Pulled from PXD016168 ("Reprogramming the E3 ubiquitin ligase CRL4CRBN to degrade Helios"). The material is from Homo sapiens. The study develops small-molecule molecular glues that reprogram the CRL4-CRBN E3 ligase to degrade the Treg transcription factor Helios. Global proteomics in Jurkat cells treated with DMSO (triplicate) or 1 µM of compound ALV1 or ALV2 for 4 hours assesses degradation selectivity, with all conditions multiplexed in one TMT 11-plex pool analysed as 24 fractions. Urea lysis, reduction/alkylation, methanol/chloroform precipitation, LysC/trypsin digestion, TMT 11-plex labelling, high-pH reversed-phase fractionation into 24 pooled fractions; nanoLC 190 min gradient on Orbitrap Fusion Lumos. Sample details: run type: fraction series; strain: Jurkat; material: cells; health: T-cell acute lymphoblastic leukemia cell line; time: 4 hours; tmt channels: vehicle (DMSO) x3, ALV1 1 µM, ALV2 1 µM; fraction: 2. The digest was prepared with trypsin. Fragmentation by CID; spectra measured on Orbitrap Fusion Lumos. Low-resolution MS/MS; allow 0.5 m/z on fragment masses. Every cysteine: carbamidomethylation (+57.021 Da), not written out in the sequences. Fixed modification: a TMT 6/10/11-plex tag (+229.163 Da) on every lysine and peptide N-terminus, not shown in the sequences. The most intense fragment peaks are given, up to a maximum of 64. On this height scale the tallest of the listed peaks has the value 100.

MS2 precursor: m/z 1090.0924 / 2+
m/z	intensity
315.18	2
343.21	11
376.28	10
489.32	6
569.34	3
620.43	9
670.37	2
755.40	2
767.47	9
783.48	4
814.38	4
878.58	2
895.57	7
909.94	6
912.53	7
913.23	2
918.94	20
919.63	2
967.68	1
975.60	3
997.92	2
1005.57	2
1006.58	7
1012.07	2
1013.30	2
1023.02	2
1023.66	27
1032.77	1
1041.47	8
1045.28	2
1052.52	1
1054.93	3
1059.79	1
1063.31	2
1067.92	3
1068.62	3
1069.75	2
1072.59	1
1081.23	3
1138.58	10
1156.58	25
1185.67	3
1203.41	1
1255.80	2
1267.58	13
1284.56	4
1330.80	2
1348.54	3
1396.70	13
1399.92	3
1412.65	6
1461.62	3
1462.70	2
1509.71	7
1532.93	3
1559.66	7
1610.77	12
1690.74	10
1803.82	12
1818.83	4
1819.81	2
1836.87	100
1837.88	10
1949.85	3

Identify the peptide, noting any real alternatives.
IPETLEEDQQFMLK
Estimated probability: 99%

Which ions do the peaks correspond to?
376.28: y_1+, 489.32: y_2+, 620.43: y_3+, 767.47: y_4+, 895.57: y_5+, 1023.66: y_6+, 1138.58: y_7+, 1267.58: y_8+, 1396.70: y_9+, 1509.71: y_10+, 1610.77: y_11+, 1836.87: y_13+, 918.94: y_13++, 343.21: b_1+, 569.34: b_3+, 670.37: b_4+, 783.48: b_5+, 912.53: b_6+, 1041.47: b_7+, 1156.58: b_8+, 1284.56: b_9+, 1412.65: b_10+, 1559.66: b_11+, 1690.74: b_12+, 1803.82: b_13+, 878.58: y_5-NH3+, 1005.57: y_6-H2O+, 1006.58: y_6-NH3+, 1818.83: y_13-H2O+, 909.94: y_13-H2O++, 315.18: a_1+, 1081.23: precursor-H2O++, 1837.88: y_13+ iso1

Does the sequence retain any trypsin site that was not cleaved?
None.

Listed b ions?
b1, b3, b4, b5, b6, b7, b8, b9, b10, b11, b12 and b13.

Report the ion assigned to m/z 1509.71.
For m/z 1509.71, the assignment is y_10+: the last 10 residues (LEEDQQFMLK), charge 1+.

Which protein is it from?
Translocation protein SEC63 homolog (SEC63, Q9UGP8), residues 314 to 327.